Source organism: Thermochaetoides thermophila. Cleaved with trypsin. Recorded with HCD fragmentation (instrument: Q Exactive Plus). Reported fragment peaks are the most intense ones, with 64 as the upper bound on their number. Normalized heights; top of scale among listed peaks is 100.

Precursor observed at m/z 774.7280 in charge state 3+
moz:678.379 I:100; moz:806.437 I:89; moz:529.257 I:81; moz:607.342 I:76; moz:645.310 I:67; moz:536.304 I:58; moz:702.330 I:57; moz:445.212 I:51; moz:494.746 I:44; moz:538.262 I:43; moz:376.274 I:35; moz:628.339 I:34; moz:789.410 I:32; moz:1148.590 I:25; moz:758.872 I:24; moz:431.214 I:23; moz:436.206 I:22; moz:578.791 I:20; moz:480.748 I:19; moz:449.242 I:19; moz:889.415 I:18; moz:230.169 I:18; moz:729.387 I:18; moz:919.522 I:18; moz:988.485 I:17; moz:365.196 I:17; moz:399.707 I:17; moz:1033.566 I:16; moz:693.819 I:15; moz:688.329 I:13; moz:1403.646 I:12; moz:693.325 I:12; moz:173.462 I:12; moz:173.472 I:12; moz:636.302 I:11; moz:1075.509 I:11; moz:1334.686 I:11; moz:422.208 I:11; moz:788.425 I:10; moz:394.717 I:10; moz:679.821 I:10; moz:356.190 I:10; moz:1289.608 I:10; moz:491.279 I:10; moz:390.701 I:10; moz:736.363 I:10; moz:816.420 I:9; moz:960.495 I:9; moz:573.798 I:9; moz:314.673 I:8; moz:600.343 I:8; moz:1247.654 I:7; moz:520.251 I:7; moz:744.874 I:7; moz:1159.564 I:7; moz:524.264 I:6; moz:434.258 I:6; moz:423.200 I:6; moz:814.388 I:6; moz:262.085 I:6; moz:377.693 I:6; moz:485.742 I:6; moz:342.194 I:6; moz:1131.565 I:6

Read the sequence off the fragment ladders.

The 3+ precursor ion, m/z 774.7280, has neutral mass 2321.162 Da.

Starting from water plus a proton (19.018), the y series reads from the C-terminus:
y1 376.274: +357.256 = K(+229.16)
y2 536.304: +160.030 = C(+57.02)
y3 607.342: +71.038 = A
y4 678.379: +71.037 = A
y5 806.437: +128.058 = Q
y6 919.522: +113.085 = L/I
y7 1033.566: +114.044 = N
y8 1148.590: +115.024 = D
y9 1247.654: +99.064 = V
y10 1334.686: +87.032 = S
What remains between the final y ion and the whole peptide (MH+)? 987.48 = a gap, not read here

For the b series, read from the N-terminus and start from a proton (1.007):
b2 434.258: +433.251 = a gap that may be F + G, after taking off the terminal +229.16 (this step gives no order)
b3 491.279: +57.021 = G
b4 628.339: +137.060 = H
b5 729.387: +101.048 = T
b6 889.415: +160.028 = C(+57.02)
b7 988.485: +99.070 = V
b8 1075.509: +87.024 = S
b10 1289.608: +214.099 = a gap that may be D + V (this step gives no order)
b11 1403.646: +114.038 = N

Sequence with mass gaps: <433.251>GHTC(+57.02)VSVDNLQAAC(+57.02)K(+229.16). Each L may be isoleucine.

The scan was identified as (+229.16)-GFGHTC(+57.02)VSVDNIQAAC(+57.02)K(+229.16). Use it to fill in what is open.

The gap of 433.251 is (+229.16)-GF, calculated 433.253.
Peptide mass: 2321.166 Da (calculated).

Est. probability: 99%
Peak identities:
678.38  y4
806.44  y5
529.26  b8-H2O++
607.34  y3
645.31  b10++
536.30  y2
702.33  b11++
445.21  b6++
494.75  b7++
538.26  b8++
376.27  y1
628.34  b4
789.41  y5-NH3
1148.59  y8
758.87  b12++
436.21  b6-H2O++
578.79  b9-H2O++
889.42  b6
230.17  intact tag
729.39  b5
919.52  y6
988.49  b7
365.20  b5++
1033.57  y7
693.82  b11-NH3++
1403.65  b11
693.33  b11-H2O++
636.30  b10-H2O++
1075.51  b8
1334.69  y10
356.19  b5-H2O++
1289.61  b10
491.28  b3
960.50  a7
314.67  b4++
600.34  a4
1247.65  y9
434.26  b2
814.39  b13-NH3++
262.09  int(TC(+57.02))
485.74  b7-H2O++
1131.57  y8-NH3